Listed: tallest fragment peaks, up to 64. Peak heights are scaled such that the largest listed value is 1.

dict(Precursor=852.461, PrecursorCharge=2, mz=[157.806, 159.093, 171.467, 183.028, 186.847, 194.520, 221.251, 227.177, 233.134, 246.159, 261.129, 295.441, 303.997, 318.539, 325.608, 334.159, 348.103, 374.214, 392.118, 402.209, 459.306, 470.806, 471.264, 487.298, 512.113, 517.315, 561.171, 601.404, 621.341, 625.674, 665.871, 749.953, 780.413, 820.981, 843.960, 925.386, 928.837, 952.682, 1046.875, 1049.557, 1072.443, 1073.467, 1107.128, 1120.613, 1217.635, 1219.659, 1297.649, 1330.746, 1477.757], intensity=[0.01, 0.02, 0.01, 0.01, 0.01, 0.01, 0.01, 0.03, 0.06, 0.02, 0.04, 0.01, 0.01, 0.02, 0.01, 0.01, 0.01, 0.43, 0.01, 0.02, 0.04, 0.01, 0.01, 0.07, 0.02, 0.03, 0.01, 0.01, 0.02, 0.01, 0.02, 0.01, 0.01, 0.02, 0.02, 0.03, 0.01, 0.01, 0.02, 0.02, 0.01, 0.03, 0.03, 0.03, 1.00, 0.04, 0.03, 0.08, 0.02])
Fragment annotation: y2 +AR = 246.159, y5 +SAI = 517.315, y10 = 1049.557, y11 +A = 1120.613, y12 +P = 1217.635, y13 +I = 1330.746, y13++ = 665.871, y14 +M(ox) = 1477.757, b2 +LL = 227.177, b3 +M(ox) = 374.214, b4 +I = 487.298, a4 = 459.306, precursor-NH3++ = 843.960, internal-LM(ox)-CO = 233.134, internal-LM(ox) = 261.129, internal-LM(ox)IP = 471.264
Best match: LLM(ox)IPADGNFVSAIAR [85%]
Modifications: oxidation on M3; Formula: C76H126N20O22S; Calculated mass: 1702.9076 Da; Source protein: Elongation factor 1 alpha-like protein (C1K9U9); Location: 104-119; Observed mass: 1702.907 Da; Cleavage: one end was not made by the enzyme; Stretches of unproven order: D7-V11, S12-I14, A15-R16

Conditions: organism=Diplonema papillatum. Conditions of this sample: strain: ATCC 50162; material: cells; medium: ocean salt medium with 1% horse serum and 0.04% yeast extract; time: late exponential phase. The protease here was trypsin. The data come from LTQ Orbitrap Elite. Peaks come from MaxQuant's processed lists, in which most multiply charged fragments are given as 1+.